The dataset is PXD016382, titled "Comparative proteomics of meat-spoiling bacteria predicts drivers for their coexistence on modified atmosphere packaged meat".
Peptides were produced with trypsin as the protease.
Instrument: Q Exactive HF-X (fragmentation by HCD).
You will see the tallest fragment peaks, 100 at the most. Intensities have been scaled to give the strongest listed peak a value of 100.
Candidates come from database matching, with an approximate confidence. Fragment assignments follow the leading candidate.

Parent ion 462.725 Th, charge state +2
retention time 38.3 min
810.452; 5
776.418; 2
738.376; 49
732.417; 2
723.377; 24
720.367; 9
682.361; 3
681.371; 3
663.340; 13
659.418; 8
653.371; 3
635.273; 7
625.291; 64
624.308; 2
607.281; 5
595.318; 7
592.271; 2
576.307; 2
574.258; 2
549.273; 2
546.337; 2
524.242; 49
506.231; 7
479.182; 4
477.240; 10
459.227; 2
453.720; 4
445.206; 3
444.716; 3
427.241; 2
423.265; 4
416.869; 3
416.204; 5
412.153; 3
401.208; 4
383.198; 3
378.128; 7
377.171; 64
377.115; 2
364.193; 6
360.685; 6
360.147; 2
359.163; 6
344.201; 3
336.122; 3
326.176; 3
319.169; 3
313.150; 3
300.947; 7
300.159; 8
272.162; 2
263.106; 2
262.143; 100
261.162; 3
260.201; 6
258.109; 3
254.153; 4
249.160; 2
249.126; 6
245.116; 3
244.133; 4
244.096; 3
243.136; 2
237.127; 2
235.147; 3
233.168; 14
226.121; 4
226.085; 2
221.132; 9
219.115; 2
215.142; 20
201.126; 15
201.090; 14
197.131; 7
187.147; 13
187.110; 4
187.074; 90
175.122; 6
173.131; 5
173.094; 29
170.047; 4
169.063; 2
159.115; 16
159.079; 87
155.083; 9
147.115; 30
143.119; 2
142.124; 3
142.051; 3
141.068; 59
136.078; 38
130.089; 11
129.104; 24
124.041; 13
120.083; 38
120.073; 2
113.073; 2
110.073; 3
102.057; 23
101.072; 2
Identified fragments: 262.14 -> y2; 187.07 -> b2; 159.08 -> a2; 377.17 -> y3; 625.29 -> y5; 738.38 -> y6; 524.24 -> y4; 120.08 -> imm F; 147.12 -> y1; 129.10 -> y1-H2O; 102.06 -> imm E; 215.14 -> int. LT; 187.15 -> int. LT-CO; 130.09 -> y1-NH3; 477.24 -> int. LTFN(deam); 720.37 -> y6-H2O; 221.13 -> int. TF-CO; 300.16 -> b3; 506.23 -> y4-H2O; 197.13 -> int. LT-H2O; 249.13 -> int. TF; 360.69 -> y6-H2O++; 359.16 -> y3-H2O; 607.28 -> y5-H2O; 401.21 -> b4; 244.13 -> y2-H2O; 479.18 -> int. TFN(deam)D; 453.72 -> precursor-H2O++; 245.12 -> y2-NH3; 383.20 -> b4-H2O; 313.15 -> y5++; 243.14 -> int. EL; 272.16 -> a3; 169.06 -> b2-H2O; 360.15 -> y3-NH3; 263.11 -> int. FN(deam)
Best candidate: GELTFN(deam)DK - 99%
Modified residues: deamidation on N6; Theoretical neutral mass: 923.4236 Da; Cleavages seen: 6 of 7; Neutral mass: 923.435 Da; Residues whose order the peaks leave open: G1-E2